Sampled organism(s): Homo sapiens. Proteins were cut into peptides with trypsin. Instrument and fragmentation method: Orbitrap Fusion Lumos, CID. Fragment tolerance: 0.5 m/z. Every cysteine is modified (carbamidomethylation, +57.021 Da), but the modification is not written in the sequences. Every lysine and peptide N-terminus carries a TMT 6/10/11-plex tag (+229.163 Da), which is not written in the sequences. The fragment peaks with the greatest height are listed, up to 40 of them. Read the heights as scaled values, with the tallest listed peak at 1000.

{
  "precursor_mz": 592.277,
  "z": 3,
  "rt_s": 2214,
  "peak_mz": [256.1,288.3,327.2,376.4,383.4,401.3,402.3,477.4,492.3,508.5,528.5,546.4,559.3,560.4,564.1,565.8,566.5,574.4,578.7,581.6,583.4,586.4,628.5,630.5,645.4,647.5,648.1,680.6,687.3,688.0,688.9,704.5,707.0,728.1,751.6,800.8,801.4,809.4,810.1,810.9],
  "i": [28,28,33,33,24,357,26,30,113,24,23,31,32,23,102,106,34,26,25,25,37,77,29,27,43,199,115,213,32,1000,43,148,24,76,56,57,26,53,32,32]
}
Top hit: QRGWEEDEDPER
Reliability: 0.90
Modifications: only the fixed ones; Intensity explained: 47%; Backbone bonds with an ion: 4 of 11; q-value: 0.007; Organism: Homo sapiens; Measured neutral mass: 1773.809 Da
Fragment matches: [(401.3, "y3+"), (402.3, "y3+ isotope"), (565.8, "b7++"), (630.5, "b8++"), (645.4, "y5+"), (688.0, "b9++"), (800.8, "b11++")]